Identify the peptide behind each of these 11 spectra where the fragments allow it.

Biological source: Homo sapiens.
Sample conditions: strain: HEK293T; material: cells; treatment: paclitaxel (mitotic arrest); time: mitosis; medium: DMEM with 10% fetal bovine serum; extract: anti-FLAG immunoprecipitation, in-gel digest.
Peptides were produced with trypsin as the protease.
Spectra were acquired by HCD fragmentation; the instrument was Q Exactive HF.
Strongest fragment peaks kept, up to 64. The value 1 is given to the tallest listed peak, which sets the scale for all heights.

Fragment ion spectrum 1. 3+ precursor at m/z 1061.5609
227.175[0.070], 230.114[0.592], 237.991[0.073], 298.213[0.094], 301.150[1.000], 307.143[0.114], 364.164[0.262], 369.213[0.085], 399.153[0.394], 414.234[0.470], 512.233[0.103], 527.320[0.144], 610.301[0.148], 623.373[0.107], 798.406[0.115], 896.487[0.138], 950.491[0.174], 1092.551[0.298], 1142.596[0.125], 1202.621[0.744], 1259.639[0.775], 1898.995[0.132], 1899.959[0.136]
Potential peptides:
1) TQAILLEMVGDLPDADIKPPENVLFVC[+57.0215]K[+57.0215] [very low]
Assigned peaks: {"internal IL": 227.175, "b2": 230.114, "internal AIL": 298.213, "b3": 301.150, "y2": 364.164, "internal PDAD": 399.153, "b4": 414.234, "internal PDADI": 512.233, "b5": 527.320, "y4": 610.301, "b6-NH3": 623.373, "y19++": 1092.551, "y10": 1259.639}

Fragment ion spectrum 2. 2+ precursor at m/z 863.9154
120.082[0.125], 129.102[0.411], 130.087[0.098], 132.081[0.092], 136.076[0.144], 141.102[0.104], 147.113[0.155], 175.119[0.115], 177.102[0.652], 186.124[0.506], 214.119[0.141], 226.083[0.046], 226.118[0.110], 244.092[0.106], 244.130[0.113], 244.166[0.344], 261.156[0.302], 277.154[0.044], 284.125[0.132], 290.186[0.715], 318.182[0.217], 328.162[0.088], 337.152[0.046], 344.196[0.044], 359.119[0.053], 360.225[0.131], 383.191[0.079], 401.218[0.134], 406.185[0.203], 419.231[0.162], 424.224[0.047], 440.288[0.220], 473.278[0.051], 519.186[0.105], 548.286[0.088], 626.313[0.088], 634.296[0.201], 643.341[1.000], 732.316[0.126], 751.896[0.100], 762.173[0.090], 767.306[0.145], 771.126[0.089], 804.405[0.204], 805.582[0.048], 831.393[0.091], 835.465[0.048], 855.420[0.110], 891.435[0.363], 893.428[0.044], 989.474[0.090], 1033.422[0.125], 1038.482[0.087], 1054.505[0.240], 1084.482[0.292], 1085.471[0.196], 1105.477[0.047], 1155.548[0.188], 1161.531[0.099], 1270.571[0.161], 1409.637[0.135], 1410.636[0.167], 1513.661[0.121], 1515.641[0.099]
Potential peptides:
1) [+57.0215]-FLTFKDC[+57.0215]DPGEVNK [medium]
Assigned peaks: {"imm(F)": 120.082, "y1-H2O": 129.102, "y1-NH3": 130.087, "y1": 147.113, "a1": 177.102, "internal VN-CO": 186.124, "internal VN": 214.119, "y2-NH3": 244.130, "y2": 261.156, "internal PGE": 284.125, "a2": 290.186, "b2": 318.182, "y3": 360.225, "internal PGEV": 383.191, "b3-H2O": 401.218, "b3": 419.231, "internal KDC[+57.0215]D": 519.186, "b4-H2O": 548.286, "y6-NH3": 626.313, "y6": 643.341, "y9": 1033.422, "b8": 1084.482, "y10": 1161.531, "y12": 1409.637, "y12 M+1": 1410.636}

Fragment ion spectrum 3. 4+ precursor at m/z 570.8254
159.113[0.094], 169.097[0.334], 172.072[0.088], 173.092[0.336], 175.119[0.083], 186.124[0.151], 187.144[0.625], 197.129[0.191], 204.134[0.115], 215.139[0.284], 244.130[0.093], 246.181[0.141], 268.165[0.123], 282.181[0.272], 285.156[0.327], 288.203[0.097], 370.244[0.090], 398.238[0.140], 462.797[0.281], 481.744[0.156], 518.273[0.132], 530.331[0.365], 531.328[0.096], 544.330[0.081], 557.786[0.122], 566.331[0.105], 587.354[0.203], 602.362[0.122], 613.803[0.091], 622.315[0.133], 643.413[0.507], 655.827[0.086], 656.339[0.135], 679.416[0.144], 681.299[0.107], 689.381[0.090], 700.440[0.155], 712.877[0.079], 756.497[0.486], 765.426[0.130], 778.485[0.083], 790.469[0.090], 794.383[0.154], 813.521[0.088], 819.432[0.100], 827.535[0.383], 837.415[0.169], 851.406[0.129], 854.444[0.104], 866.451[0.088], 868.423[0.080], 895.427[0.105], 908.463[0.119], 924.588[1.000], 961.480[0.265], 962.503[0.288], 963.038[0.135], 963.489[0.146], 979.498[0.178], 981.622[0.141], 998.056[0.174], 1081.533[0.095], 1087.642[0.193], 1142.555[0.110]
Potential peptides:
1) ITAASQEHGLK[+57.0215]YPALIGNLVK [very low]
2) ITAASQEH[+57.0215]GLKYPALIGNLVK [very low]
Assigned peaks (best match): {"internal PA": 169.097, "internal GN": 172.072, "internal TA": 173.092, "a2": 187.144, "b2-H2O": 197.129, "b2": 215.139, "internal TAA": 244.130, "y2": 246.181, "b3-H2O": 268.165, "internal PAL": 282.181, "internal IGN": 285.156, "internal LIGN": 398.238, "y9++": 462.797, "y5": 530.331, "y10++": 544.330, "internal PALIGN": 566.331, "y6": 643.413, "y19+++": 689.381, "y7": 756.497, "y14++": 790.469, "b15++": 819.432, "y8": 827.535, "b9": 895.427, "y9": 924.588, "y18++": 998.056, "y10": 1087.642}

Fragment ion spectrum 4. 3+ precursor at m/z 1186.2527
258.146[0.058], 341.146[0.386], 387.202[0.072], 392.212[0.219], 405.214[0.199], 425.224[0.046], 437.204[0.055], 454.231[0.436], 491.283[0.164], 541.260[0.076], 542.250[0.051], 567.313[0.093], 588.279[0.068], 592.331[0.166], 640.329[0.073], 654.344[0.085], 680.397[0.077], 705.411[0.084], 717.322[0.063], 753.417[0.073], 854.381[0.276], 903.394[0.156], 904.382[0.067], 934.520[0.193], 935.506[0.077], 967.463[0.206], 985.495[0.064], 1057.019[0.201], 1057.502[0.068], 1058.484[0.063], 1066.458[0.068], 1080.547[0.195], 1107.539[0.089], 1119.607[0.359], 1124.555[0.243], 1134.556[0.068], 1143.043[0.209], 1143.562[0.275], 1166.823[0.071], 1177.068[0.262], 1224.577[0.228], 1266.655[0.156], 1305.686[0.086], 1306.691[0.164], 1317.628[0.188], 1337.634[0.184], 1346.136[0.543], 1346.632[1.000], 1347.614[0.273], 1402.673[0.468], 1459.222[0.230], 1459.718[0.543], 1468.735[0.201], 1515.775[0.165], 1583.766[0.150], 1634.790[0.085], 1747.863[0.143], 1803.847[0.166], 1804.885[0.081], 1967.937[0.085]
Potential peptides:
1) VSPNELILGWYATGH[+57.0215]DITEHSVLIHEYYSR [very low]
2) VSPNELILGWYATGHDITEH[+57.0215]SVLIHEYYSR [very low]
3) VSPNELILGWYATGHDITE[+57.0215]HSVLIHEYYSR [very low]
4) VSPNELILGWYATGHD[+57.0215]ITEHSVLIHEYYSR [very low]
Assigned peaks (best match): {"internal PNE": 341.146, "internal PNEL": 454.231, "internal PNELI": 567.313, "y4": 588.279, "b6": 640.329, "internal PNELIL": 680.397, "y5": 717.322, "b7": 753.417, "y6": 854.381, "y7": 967.463, "y17++": 1057.019, "y8": 1080.547, "y18++": 1107.539, "y19-NH3++": 1134.556, "y19++": 1143.043, "y20++": 1224.577, "y10": 1266.655, "y21++": 1317.628, "y22-NH3++": 1337.634, "y22++": 1346.136, "y22++ M+1": 1346.632, "y23++": 1402.673, "y24++": 1459.222, "y24++ M+1": 1459.718, "y25++": 1515.775}

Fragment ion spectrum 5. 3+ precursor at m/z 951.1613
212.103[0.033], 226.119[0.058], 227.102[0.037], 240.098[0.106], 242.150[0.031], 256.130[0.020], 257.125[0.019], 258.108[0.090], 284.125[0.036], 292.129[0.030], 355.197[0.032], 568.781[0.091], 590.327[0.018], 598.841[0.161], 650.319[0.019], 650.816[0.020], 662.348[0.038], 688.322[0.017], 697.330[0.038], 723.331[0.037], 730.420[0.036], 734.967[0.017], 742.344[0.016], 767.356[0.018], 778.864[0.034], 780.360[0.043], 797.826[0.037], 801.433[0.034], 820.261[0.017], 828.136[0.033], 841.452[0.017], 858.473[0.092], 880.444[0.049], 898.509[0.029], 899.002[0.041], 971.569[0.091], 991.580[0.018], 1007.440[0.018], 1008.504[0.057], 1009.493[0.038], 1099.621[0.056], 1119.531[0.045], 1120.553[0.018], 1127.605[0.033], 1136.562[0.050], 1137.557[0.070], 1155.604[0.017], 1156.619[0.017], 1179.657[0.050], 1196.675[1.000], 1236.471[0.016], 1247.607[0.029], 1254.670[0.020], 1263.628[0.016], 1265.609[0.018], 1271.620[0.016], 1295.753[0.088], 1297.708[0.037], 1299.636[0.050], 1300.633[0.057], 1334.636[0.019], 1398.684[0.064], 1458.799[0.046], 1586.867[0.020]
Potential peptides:
1) EQPEKEPE[+57.0215]LQQYVPQLQNNTILR [very low]
2) EQPEK[+57.0215]EPELQQYVPQLQNNTILR [very low]
3) EQPE[+57.0215]KEPELQQYVPQLQNNTILR [very low]
4) EQPEKE[+57.0215]PELQQYVPQLQNNTILR [very low]
Assigned peaks (best match): {"internal QP": 226.119, "internal PE": 227.102, "b2-H2O": 240.098, "internal LQ": 242.150, "internal PE[+57.0215]-CO": 256.130, "internal QQ": 257.125, "b2": 258.108, "internal PE[+57.0215]": 284.125, "internal QY": 292.129, "internal PEK": 355.197, "y10-NH3++": 590.327, "y10++": 598.841, "b11-H2O++": 688.322, "b11++": 697.330, "b6-H2O": 723.331, "y6": 730.420, "internal PEKEPE[+57.0215]": 767.356, "b12++": 778.864, "y7-NH3": 841.452, "y7": 858.473, "y8": 971.569, "b8-NH3": 1007.440, "y9": 1099.621, "b9-H2O": 1119.531, "b9": 1137.557, "y10-NH3": 1179.657, "y10": 1196.675, "b10-H2O": 1247.607, "b10": 1265.609, "y11": 1295.753, "y21++": 1297.708, "y12": 1458.799, "y13": 1586.867}

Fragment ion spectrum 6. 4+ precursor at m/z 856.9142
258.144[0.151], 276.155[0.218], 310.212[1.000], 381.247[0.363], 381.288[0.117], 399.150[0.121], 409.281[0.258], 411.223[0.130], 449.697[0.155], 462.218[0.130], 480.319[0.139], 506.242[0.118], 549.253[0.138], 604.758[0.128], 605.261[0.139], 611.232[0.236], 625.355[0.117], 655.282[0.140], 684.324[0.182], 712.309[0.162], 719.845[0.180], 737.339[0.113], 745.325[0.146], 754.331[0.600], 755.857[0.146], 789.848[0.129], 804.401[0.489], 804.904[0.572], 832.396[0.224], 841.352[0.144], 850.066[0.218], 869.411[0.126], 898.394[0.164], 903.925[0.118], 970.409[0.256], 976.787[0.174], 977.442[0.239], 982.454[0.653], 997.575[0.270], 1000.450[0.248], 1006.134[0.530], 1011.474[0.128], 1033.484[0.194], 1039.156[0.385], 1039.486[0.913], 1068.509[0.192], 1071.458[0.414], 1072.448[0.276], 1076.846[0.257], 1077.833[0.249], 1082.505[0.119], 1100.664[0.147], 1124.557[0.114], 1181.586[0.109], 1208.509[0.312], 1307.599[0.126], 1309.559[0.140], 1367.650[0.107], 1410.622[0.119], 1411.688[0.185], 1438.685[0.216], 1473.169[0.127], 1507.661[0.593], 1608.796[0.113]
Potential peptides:
1) VPLVAPEDLRDD[+57.0215]IIENAPTTHTEEYSGEEK [very low]
2) VPLVAPEDLRD[+57.0215]DIIENAPTTHTEEYSGEEK [very low]
3) VPLVAPEDLRDDIIE[+57.0215]NAPTTHTEEYSGEEK [very low]
4) VPLVAPE[+57.0215]DLRDDIIENAPTTHTEEYSGEEK [very low]
Assigned peaks (best match): {"y2-H2O": 258.144, "y2": 276.155, "b3": 310.212, "a4": 381.288, "b4": 409.281, "y4": 462.218, "b5": 480.319, "y5": 549.253, "y10++": 604.758, "y10++ M+1": 605.261, "y11++": 655.282, "y6": 712.309, "y13-H2O++": 745.325, "y13++": 754.331, "y14++": 789.848, "y7": 841.352, "y8": 970.409, "y25+++": 982.454, "y26+++": 1006.134, "y27+++": 1039.156, "y27+++ M+1": 1039.486, "y9": 1071.458, "y28+++": 1076.846, "y10": 1208.509, "y11": 1309.559, "y12": 1410.622, "b25++": 1438.685, "y25++": 1473.169, "y13": 1507.661}

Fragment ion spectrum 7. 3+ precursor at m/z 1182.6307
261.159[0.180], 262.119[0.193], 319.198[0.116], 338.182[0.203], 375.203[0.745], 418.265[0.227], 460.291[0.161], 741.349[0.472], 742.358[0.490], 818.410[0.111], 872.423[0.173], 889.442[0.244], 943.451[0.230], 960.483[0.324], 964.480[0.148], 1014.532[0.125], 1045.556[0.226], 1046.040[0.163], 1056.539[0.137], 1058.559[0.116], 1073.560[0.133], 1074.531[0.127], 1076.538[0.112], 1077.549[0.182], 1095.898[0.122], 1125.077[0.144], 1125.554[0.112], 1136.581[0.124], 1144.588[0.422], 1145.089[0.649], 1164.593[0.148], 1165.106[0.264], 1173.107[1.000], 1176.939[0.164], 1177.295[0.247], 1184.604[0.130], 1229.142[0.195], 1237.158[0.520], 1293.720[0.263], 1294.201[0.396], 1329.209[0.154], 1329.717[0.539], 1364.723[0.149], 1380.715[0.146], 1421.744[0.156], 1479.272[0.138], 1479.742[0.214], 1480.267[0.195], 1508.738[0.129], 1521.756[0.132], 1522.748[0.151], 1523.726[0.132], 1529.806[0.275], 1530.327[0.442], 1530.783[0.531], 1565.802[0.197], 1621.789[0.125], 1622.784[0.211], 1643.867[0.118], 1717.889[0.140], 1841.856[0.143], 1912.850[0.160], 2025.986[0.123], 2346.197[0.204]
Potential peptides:
1) IFNITDNAAIKPGTPLYAAH[+57.0215]FRPGQYVDVTAK [very low]
Assigned peaks: {"b2": 261.159, "internal FN": 262.119, "y3": 319.198, "b3": 375.203, "y4": 418.265, "b7": 818.410, "b8-NH3": 872.423, "b8": 889.442, "b9-NH3": 943.451, "b9": 960.483, "y18++": 1045.556, "b10-NH3": 1056.539, "b10": 1073.560, "y10": 1077.549, "y21-NH3++": 1164.593, "y21++": 1173.107, "precursor-NH3+++": 1176.939, "y22++": 1237.158, "y23++": 1293.720, "y24++": 1329.209, "y25++": 1364.723, "y12": 1380.715, "y26++": 1421.744, "y27++": 1479.272, "y28++": 1529.806}

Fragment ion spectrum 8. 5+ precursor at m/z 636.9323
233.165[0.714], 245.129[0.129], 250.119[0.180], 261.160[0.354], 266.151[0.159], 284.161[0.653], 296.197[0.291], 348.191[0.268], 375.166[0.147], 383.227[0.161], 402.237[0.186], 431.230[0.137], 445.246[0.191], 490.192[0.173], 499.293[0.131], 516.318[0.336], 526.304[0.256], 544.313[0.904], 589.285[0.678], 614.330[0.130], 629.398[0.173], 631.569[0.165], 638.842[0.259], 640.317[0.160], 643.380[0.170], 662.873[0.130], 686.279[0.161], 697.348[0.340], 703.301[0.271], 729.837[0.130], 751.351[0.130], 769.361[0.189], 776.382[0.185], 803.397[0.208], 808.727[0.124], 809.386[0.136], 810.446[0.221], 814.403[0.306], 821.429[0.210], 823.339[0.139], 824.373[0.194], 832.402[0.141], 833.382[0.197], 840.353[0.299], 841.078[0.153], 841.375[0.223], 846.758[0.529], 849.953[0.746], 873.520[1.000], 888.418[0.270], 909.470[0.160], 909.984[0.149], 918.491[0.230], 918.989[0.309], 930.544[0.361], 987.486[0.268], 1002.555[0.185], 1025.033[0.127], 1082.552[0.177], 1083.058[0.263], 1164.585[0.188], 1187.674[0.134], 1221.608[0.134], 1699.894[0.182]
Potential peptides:
1) FLSPVVPNYDNVHPNYHK[+57.0215]EPFLQQLK [low]
2) FLSPVVPNYDNVHPNYH[+57.0215]KEPFLQQLK [very low]
Assigned peaks (best match): {"a2": 233.165, "internal PF": 245.129, "b2": 261.160, "internal SPV-H2O": 266.151, "internal SPV": 284.161, "internal PVV": 296.197, "b3": 348.191, "internal PNY": 375.166, "internal SPVV": 383.227, "b4": 445.246, "internal PNYD": 490.192, "y4-NH3": 499.293, "y4": 516.318, "b5-H2O": 526.304, "b5": 544.313, "internal PFLQQ": 614.330, "y5": 629.398, "b6": 643.380, "y10++": 662.873, "internal PNYDNV": 703.301, "y18+++": 776.382, "y19+++": 814.403, "y20+++": 846.758, "y13++": 849.953, "y7": 873.520, "y14-H2O++": 909.470, "y14++": 918.491, "y14++ M+1": 918.989, "y8": 1002.555, "y16++": 1025.033, "y17++": 1082.552, "y17++ M+1": 1083.058, "y9": 1187.674}

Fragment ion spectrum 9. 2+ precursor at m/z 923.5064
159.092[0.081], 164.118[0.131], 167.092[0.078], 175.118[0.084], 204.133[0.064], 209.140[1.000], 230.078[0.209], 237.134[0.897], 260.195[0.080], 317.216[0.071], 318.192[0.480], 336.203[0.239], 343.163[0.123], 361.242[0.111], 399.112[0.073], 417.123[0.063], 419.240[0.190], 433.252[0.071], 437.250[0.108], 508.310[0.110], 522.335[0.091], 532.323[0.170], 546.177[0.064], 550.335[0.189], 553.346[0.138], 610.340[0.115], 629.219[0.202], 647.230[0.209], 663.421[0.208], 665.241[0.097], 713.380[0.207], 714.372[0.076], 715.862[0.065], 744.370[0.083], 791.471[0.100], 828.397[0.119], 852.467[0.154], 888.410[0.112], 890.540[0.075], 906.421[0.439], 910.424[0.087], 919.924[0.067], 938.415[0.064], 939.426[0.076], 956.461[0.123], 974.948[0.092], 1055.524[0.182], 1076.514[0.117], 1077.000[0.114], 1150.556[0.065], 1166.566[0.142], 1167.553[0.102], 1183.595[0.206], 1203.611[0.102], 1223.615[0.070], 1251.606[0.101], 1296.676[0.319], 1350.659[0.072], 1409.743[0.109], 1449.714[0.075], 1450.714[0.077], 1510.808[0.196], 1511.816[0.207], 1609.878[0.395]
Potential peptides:
1) HVVTLLQVQDC[+57.0215]H[+57.0215]VLK [low]
2) HVVTLLQVQDC[+57.0215]HVLK[+57.0215] [very low]
Assigned peaks (best match): {"a2": 209.140, "b2": 237.134, "y2": 260.195, "b3-H2O": 318.192, "b3": 336.203, "internal VQD": 343.163, "b4-H2O": 419.240, "b4": 437.250, "b5-H2O": 532.323, "b5": 550.335, "y4": 553.346, "b6": 663.421, "y5": 713.380, "b12++": 744.370, "b7": 791.471, "y6": 828.397, "b8": 890.540, "y7-NH3": 939.426, "y7": 956.461, "y8": 1055.524, "y9-NH3": 1166.566, "y9": 1183.595, "y10": 1296.676, "y11": 1409.743, "y12": 1510.808, "y12 M+1": 1511.816, "y13": 1609.878}

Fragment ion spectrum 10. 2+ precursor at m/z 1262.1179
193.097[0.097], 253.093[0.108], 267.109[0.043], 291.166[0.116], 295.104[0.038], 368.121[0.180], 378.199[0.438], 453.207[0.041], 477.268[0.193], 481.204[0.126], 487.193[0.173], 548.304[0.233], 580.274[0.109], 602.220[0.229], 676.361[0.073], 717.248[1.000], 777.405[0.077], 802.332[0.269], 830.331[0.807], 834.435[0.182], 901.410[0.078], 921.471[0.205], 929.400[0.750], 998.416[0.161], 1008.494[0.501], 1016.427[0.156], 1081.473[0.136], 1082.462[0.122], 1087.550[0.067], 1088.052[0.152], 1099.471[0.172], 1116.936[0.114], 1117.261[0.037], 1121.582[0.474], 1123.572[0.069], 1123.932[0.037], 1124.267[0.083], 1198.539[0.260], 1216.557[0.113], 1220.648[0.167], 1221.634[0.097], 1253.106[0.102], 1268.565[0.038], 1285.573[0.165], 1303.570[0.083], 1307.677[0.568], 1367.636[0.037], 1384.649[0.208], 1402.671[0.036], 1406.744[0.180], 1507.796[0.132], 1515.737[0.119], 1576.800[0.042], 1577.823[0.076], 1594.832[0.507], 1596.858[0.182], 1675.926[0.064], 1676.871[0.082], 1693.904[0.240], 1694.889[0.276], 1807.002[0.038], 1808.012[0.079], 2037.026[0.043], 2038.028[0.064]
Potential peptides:
1) [+57.0215]-YEHDDIVSTVSVLSSGTQAVSGSK [medium]
Assigned peaks: {"a1": 193.097, "internal HD": 253.093, "internal EH": 267.109, "y3": 291.166, "internal HDD": 368.121, "y4": 378.199, "y5": 477.268, "internal HDDI": 481.204, "b3": 487.193, "y6": 548.304, "b4": 602.220, "y7": 676.361, "b5": 717.248, "y8": 777.405, "a6": 802.332, "b6": 830.331, "y9": 834.435, "a7": 901.410, "y10": 921.471, "b7": 929.400, "b8-H2O": 998.416, "y11": 1008.494, "b8": 1016.427, "y22++": 1087.550, "y22++ M+1": 1088.052, "b9-H2O": 1099.471, "y12": 1121.582, "b10-H2O": 1198.539, "b10": 1216.557, "y13": 1220.648, "precursor-H2O++": 1253.106, "b11-H2O": 1285.573, "b11": 1303.570, "y14": 1307.677, "b12-H2O": 1384.649, "y15": 1406.744, "y16": 1507.796, "b13": 1515.737, "y17-H2O": 1576.800, "y17-NH3": 1577.823, "y17": 1594.832, "y18-NH3": 1676.871, "y18": 1693.904, "y19": 1807.002, "y19 M+1": 1808.012, "y21": 2037.026, "y21 M+1": 2038.028}

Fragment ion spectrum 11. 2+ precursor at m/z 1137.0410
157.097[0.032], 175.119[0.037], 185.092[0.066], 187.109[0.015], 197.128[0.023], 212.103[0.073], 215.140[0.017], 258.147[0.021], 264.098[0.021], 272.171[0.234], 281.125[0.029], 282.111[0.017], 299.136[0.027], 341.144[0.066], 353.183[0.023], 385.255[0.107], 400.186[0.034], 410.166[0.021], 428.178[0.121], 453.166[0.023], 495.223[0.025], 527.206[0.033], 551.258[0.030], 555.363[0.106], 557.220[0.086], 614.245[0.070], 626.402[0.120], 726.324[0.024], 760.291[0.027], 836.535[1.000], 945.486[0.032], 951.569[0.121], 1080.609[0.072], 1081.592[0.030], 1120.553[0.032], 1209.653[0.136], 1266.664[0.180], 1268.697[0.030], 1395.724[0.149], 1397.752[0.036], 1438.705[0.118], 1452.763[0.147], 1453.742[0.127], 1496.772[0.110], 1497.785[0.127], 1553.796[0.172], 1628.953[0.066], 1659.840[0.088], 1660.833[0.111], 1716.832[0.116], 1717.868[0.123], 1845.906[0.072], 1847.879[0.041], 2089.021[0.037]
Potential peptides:
1) SPNEE[+57.0215]YTWEEDPLAGIIPR [medium]
Assigned peaks: {"a2": 157.097, "y1": 175.119, "b2": 185.092, "internal PN": 212.103, "y2": 272.171, "b3-H2O": 281.125, "b3-NH3": 282.111, "b3": 299.136, "internal PNE": 341.144, "y3": 385.255, "a4": 400.186, "b4-H2O": 410.166, "b4": 428.178, "y5": 555.363, "b5": 614.245, "y6": 626.402, "b6-NH3": 760.291, "y8": 836.535, "y9": 951.569, "y10": 1080.609, "y11": 1209.653, "y12": 1395.724, "y13": 1496.772, "y13 M+1": 1497.785, "y14": 1659.840, "y14 M+1": 1660.833, "y15": 1845.906, "y17": 2089.021}